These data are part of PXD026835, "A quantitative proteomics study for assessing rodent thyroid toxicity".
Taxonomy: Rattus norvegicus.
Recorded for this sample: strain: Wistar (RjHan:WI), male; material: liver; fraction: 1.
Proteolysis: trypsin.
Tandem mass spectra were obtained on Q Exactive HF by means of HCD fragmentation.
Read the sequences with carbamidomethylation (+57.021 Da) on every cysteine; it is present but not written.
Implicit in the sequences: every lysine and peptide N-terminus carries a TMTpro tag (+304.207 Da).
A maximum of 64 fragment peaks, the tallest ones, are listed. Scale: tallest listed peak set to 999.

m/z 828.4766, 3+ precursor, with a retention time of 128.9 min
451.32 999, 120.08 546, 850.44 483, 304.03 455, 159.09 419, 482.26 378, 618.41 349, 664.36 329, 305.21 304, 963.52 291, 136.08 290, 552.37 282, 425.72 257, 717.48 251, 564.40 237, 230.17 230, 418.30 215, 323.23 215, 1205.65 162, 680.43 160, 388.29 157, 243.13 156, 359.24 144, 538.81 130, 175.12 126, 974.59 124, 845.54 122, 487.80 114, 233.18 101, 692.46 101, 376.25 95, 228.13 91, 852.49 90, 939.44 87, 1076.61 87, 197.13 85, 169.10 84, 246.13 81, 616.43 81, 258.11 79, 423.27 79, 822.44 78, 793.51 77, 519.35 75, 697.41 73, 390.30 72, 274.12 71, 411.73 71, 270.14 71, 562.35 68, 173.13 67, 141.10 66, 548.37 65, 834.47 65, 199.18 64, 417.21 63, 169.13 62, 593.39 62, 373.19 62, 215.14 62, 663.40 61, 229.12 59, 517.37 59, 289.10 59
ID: SGTNWLIEIVCLIQTK (99%)
Error: -1.4 ppm
Explained intensity: 36%
Cleavages seen: 9 of 15
Residues the ladder does not order: S1-N4, I9-L12
Peak identities:
159.09 immonium W
305.21 whole tag
373.19 int IVC
451.32 y1
552.37 y2
663.40 y3-NH3
664.36 b4
680.43 y3
793.51 y4
822.44 a5
850.44 b5
963.52 b6
1076.61 b7
1205.65 b8